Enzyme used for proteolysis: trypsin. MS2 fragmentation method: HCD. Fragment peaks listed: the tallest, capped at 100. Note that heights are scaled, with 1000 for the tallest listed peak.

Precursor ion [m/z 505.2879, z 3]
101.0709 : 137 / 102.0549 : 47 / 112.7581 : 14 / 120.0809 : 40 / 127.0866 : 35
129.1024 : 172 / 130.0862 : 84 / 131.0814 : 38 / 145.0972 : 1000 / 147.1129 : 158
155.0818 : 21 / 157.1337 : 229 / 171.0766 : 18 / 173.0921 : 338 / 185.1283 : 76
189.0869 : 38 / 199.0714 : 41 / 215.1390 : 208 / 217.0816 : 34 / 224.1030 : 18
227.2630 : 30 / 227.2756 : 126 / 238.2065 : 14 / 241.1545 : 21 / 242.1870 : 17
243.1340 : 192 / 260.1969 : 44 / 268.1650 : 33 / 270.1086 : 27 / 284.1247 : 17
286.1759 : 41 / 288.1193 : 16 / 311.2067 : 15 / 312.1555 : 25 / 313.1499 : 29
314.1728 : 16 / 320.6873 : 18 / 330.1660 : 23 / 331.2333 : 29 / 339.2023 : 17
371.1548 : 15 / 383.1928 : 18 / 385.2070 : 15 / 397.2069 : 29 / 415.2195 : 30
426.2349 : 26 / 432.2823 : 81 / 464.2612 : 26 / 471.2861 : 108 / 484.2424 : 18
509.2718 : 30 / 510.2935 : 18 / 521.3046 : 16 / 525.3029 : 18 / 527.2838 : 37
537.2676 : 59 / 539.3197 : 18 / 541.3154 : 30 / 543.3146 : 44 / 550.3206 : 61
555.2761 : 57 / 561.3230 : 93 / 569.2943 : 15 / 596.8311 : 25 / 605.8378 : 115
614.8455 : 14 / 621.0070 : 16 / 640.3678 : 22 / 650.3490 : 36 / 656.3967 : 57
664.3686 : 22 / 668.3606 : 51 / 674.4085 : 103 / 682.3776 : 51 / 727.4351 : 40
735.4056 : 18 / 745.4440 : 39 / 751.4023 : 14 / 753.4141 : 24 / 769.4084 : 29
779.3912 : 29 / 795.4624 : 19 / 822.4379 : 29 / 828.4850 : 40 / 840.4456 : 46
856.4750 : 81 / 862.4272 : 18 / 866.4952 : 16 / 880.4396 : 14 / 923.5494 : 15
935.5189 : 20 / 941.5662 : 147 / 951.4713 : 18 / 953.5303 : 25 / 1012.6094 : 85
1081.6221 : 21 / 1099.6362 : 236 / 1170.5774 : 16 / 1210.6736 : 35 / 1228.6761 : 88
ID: TAIESALT(-18.01)ALETALK
Est. probability: 0.60
Alternatives: TAIES(-18.01)ALTALETALK (prob. 0.20); anything else (prob. 0.20)
The site of the modification is ambiguous.
Neutral mass: 1512.842 Da
Ion assignments for the leading candidate: immonium E = 102.0549 | y1-H2O = 129.1024 | y1-NH3 = 130.0862 | a2 = 145.0972 | y1 = 147.1129 | b2-H2O = 155.0818 | int AI-CO = 157.1337 | b2 = 173.0921 | int AI = 185.1283 | int ES-CO = 189.0869 | int ES-H2O = 199.0714 | int IE-CO = 215.1390 | int ES = 217.0816 | y2-H2O = 242.1870 | int IE = 243.1340 | y2 = 260.1969 | b3-H2O = 268.1650 | int ESA-H2O = 270.1086 | b3 = 286.1759 | int ESA = 288.1193 | int IES-H2O = 312.1555 | int AIE = 314.1728 | int IES = 330.1660 | y3 = 331.2333 | int ALT(-18.01)A = 339.2023 | b4-H2O = 397.2069 | b4 = 415.2195 | y4 = 432.2823 | y9++ = 471.2861 | b5-H2O = 484.2424 | y11-H2O++ = 541.3154 | y5-H2O = 543.3146 | y11++ = 550.3206 | b6-H2O = 555.2761 | y5 = 561.3230 | y12-H2O++ = 605.8378 | y12++ = 614.8455 | y6-H2O = 656.3967 | b7-H2O = 668.3606 | y6 = 674.4085 | y7-H2O = 727.4351 | y7 = 745.4440 | b8-H2O = 751.4023 | b8 = 769.4084 | b9-H2O = 822.4379 | y8 = 828.4850 | b9 = 840.4456 | y9-H2O = 923.5494 | b10-H2O = 935.5189 | y9 = 941.5662 | b10 = 953.5303 | y10 = 1012.6094 | y11-H2O = 1081.6221 | y11 = 1099.6362 | y12-H2O = 1210.6736 | y12 = 1228.6761